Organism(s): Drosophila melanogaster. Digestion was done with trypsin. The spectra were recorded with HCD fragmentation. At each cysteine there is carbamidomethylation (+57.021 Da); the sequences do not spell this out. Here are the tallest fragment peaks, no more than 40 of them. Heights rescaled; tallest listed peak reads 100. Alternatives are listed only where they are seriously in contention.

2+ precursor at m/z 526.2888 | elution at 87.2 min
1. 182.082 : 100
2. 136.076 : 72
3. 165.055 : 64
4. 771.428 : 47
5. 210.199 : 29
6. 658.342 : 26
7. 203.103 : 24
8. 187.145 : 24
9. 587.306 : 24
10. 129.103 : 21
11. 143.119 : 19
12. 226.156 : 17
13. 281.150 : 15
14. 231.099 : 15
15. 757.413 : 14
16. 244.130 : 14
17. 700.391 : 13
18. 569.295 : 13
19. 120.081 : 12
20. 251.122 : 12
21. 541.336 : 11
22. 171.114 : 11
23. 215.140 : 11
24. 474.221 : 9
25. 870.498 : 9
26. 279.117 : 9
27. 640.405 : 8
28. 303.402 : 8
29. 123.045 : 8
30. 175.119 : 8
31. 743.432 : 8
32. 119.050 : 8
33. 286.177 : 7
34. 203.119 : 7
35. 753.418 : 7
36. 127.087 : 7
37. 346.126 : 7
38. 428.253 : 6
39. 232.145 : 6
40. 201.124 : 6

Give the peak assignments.
136.076 imm. Y; 143.119 int. AV-CO; 171.114 int. AV; 182.082 y1+; 203.103 a2+; 231.099 b2+; 244.130 int. DK; 281.150 y2+; 346.126 b3+; 474.221 b4+; 569.295 b5-H2O+; 587.306 b5+; 700.391 b6+; 743.432 a7+; 753.418 b7-H2O+; 771.428 b7+; 870.498 b8+

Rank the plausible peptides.
TEDKIIAVY
Posterior probability: 0.99

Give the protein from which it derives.
Heat shock 70 kDa protein cognate 5 (Hsc70-5, P29845), residues 235 to 243.

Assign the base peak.
m/z 182.082 is assigned as y1+, that is, the last residue (Y), charge 1+.